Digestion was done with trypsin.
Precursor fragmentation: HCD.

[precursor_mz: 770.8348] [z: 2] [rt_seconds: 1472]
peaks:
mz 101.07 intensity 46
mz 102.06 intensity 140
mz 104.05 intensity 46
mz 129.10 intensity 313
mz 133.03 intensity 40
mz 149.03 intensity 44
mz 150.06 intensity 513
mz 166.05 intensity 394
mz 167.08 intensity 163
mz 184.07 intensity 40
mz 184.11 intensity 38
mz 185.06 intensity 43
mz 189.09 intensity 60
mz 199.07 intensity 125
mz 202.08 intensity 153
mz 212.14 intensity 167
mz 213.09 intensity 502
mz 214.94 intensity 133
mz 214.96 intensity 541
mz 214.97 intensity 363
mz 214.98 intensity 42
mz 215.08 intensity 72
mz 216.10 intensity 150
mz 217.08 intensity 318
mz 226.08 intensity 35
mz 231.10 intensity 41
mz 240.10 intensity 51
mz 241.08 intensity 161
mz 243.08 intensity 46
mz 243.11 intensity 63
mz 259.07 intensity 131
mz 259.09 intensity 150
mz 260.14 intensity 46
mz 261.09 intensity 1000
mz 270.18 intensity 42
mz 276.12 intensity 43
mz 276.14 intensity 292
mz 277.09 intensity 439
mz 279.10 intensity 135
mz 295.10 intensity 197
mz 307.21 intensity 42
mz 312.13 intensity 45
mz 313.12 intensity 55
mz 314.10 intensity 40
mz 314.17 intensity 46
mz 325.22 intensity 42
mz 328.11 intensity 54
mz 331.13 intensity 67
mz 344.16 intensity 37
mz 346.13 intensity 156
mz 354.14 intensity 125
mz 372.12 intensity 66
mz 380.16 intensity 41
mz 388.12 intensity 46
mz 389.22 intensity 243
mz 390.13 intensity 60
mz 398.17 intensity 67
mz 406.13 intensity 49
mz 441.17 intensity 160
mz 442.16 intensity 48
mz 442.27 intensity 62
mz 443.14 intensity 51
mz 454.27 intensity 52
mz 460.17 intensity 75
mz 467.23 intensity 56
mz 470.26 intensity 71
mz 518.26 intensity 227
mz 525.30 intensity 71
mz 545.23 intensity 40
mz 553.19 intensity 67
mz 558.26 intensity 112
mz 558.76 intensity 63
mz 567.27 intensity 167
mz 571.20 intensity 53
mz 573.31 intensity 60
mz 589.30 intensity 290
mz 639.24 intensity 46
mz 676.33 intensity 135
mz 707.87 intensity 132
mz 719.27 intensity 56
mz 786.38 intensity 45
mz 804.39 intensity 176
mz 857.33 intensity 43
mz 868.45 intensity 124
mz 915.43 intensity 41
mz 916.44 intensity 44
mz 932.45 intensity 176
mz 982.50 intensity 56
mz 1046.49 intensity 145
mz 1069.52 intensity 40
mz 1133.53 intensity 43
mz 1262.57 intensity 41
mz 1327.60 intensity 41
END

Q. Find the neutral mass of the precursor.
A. 1539.655 Da. Working: subtract the proton mass 1.00728 from the m/z, then multiply by 2.

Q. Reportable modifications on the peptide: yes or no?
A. Yes. To report: oxidation on M1.

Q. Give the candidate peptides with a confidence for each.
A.
- M[Oxidation]KLEASQQNSEEM, 0.99

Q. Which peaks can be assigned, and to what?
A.
261.09: y2-H2O+
150.06: y1+
276.14: b2+
589.30: b5+
389.22: b3+
518.26: b4+
804.39: b7+
932.45: b8+
212.14: b2-CH4SO+
567.27: b10++
346.13: internal SEE
1046.49: b9+
102.06: immonium E
279.10: y2+
676.33: b6+
868.45: b8-CH4SO+
558.26: b10-H2O++
460.17: internal NSEE
525.30: b5-CH4SO+
331.13: internal NSE
558.76: b10-NH3++
442.27: internal KLEA
390.13: y3-H2O+
719.27: y6-H2O+
982.50: b9-CH4SO+
313.12: internal NSE-H2O
328.11: internal SEE-H2O
454.27: b4-CH4SO+
104.05: immonium M
101.07: immonium Q
314.17: internal LEA
786.38: b7-H2O+
916.44: b8-NH3+ isotope
1133.53: b10+
325.22: b3-CH4SO+
915.43: b8-NH3+
1262.57: b11+
1069.52: b10-CH4SO+
344.16: internal SQQ